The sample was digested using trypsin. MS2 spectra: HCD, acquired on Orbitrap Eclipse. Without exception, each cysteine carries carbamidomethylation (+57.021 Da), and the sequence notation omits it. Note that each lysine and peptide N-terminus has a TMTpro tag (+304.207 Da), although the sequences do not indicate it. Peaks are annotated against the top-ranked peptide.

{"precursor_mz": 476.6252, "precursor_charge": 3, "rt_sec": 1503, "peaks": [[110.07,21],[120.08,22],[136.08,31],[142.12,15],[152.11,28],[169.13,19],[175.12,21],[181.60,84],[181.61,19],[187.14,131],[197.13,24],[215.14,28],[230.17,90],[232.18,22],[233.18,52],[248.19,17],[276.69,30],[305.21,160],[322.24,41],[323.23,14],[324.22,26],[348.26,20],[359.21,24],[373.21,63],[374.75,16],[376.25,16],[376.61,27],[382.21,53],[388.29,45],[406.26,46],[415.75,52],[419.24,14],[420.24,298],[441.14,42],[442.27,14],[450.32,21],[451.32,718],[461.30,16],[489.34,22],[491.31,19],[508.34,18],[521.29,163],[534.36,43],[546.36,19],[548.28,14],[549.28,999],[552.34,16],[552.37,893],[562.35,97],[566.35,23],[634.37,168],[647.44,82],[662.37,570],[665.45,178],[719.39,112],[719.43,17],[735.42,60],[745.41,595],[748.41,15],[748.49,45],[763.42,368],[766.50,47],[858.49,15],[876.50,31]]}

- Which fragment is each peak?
  187.14 -> int LT-CO | 197.13 -> int LT-H2O | 215.14 -> int LT | 276.69 -> y2++ | 305.21 -> tag ion | 324.22 -> y3-H2O++ | 374.75 -> y4-H2O++ | 420.24 -> b1 | 451.32 -> y1 | 521.29 -> a2 | 534.36 -> y2-H2O | 549.28 -> b2 | 552.37 -> y2 | 634.37 -> a3 | 647.44 -> y3-H2O | 662.37 -> b3 | 665.45 -> y3 | 735.42 -> a4 | 745.41 -> b4-H2O | 748.49 -> y4-H2O | 763.42 -> b4 | 766.50 -> y4 | 858.49 -> b5-H2O | 876.50 -> b5

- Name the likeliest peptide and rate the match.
  DELTLTK
Confidence: 0.99
Could also be: nothing close

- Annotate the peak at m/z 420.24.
  Peak at m/z 420.24, assigned b1: the first residue (D), charge 1+.